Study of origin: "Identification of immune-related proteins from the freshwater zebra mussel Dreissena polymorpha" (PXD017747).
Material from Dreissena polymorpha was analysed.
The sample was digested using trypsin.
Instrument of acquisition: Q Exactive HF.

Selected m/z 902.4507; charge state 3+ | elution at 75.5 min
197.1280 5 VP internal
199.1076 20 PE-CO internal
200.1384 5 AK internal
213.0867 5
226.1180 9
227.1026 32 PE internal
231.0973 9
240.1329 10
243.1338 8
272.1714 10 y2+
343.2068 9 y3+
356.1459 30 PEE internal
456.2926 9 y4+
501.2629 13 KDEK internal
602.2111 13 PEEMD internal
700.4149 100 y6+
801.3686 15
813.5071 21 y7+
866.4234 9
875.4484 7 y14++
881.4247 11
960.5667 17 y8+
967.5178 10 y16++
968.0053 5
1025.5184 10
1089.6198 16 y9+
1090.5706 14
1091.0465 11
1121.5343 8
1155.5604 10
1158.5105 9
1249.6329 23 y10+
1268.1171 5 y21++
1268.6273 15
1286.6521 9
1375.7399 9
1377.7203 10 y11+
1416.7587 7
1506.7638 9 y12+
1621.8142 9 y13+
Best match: AVPEEMDLAKDEKC(+57.02)EFLPFLAPR
Match probability: 99%
Mods: carbamidomethylation on C14
Molecular formula: C121H189N29O37S2
Calculated mass: 2704.3241 Da
Matched intensity: 67%
Species: Dreissena polymorpha
Observed mass: 2704.330 Da